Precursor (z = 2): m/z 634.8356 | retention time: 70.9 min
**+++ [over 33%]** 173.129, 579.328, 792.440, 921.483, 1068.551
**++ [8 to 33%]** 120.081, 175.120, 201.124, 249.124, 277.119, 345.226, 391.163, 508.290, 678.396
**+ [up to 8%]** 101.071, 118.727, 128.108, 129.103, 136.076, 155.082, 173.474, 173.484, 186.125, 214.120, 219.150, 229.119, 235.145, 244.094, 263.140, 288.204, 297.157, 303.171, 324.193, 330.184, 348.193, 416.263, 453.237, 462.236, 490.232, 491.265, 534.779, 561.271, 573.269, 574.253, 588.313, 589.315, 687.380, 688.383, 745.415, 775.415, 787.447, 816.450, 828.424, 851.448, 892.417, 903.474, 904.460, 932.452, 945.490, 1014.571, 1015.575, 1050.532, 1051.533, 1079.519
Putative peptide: TVFENVAYGLR (0.99)
Mods: none | Monoisotopic mass: 1267.6561 Da | Protein match: Phosphate import ATP-binding protein PstB (pstB, Q72D46) | Protein's organism: Nitratidesulfovibrio vulgaris | Residues the ladder does not order: T1-V2
Interpreted peaks: 1068.551 y9, 173.129 a2, 792.440 y7, 579.328 y5, 921.483 y8, 201.124 b2, 120.081 Imm-F, 508.290 y4, 678.396 y6, 277.119 internal FE, 249.124 internal FE-CO, 391.163 internal FEN, 175.120 y1, 345.226 y3, 136.076 Imm-Y, 348.193 b3, 904.460 y8-NH3, 1051.533 y9-NH3, 775.415 y7-NH3, 903.474 y8-H2O, 491.265 y4-NH3, 186.125 internal NV-CO, 490.232 internal VFEN, 288.204 y2, 573.269 b5-H2O, 1050.532 y9-H2O, 244.094 internal EN, 534.779 y9++, 214.120 internal NV, 574.253 b5-NH3, 330.184 b3-H2O

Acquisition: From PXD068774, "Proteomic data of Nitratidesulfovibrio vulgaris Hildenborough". The sample derives from Nitratidesulfovibrio vulgaris str. Hildenborough. Proteolysis: trypsin. Note that the data were acquired on Orbitrap Fusion with HCD fragmentation.